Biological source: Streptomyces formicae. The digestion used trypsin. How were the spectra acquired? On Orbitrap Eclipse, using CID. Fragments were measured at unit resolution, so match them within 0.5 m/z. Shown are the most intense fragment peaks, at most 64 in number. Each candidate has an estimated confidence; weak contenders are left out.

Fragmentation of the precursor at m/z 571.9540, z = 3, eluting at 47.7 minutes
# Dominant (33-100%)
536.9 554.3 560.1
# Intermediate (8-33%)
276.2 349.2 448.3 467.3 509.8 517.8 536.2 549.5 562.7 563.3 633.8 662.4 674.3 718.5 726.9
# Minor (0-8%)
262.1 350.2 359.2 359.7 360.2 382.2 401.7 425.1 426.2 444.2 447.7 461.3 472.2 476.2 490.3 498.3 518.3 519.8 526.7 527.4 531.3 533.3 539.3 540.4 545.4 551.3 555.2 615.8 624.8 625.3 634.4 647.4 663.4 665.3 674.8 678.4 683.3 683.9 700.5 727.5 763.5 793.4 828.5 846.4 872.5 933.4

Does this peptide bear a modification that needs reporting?
Yes. Mods: a TMTpro tag on the N-terminus.

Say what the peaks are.
b10-H2O 2+ 674.3; y3 349.2; y5 549.5; b3 662.4; y10-H2O 2+ 517.8; b9 2+ 633.8; y9-H2O 2+ 467.3; b7-H2O 2+ 509.8; y4 448.3; b11 2+ 726.9; b4 763.5; y6 678.4; b2 533.3; y5-H2O 531.3; y7 793.4; b3 isotope 663.4; y2 262.1; y3 isotope 350.2

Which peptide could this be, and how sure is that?
[+304.2071]-DLETGTDETVSSR (99%)

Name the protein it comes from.
Uncharacterized protein (KY5_7900c, A0A291QMY5), residues 316 to 328.